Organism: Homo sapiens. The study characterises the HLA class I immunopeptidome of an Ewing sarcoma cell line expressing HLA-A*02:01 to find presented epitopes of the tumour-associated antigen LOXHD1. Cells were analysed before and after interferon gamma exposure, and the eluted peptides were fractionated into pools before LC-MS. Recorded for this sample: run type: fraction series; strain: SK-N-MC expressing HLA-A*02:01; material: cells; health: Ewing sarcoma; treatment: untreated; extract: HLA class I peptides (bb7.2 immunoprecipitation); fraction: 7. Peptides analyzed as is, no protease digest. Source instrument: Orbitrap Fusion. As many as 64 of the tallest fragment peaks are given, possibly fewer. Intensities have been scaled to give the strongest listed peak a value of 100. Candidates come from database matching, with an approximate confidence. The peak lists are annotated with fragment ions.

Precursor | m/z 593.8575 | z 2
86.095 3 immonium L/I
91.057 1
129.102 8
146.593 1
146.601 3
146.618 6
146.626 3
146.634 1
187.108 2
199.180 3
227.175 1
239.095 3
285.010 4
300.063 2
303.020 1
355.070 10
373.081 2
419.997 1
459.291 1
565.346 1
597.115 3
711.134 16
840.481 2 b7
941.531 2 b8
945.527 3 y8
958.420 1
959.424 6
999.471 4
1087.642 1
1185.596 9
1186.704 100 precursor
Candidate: KLLQEEVTKV - 90%
Modifications: none
Formula: C53H95N13O17
Mass error: +3.0 ppm
Backbone bonds with an ion: 3 of 9
From protein: Periostin (POSTN, Q15063)
Species: Homo sapiens